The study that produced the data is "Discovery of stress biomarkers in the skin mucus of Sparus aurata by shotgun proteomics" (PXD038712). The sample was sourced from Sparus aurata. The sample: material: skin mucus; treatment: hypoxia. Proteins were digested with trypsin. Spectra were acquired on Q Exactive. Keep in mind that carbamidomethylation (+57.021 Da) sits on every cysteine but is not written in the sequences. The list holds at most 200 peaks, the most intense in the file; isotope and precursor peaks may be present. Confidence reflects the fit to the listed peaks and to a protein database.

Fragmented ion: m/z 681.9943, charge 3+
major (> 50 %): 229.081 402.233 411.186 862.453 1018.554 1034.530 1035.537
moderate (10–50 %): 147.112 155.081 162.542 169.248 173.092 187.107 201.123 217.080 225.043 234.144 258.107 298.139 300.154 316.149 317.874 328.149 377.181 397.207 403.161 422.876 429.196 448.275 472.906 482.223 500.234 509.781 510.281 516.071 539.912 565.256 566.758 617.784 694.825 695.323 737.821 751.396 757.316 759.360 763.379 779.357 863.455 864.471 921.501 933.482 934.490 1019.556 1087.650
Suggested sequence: QLTSYGESCPGLEQYAIK (90%)
Molecular formula: C89H138N22O31S
Calculated monoisotopic mass: 2042.9619 Da
Share of listed intensity explained: 24%
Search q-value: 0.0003
Residues the ladder does not order: Q1-E7, S8-C9, G11-L12, E13-I17
Fragment assignments: y1 147.11 | y6 751.40 | y8 921.50 | y9 1018.55 | y9++ 509.78 | b7 779.36 | GLE internal 300.15 | PGLE internal 397.21 | y9++ isotope 510.28 | y9 isotope 1019.56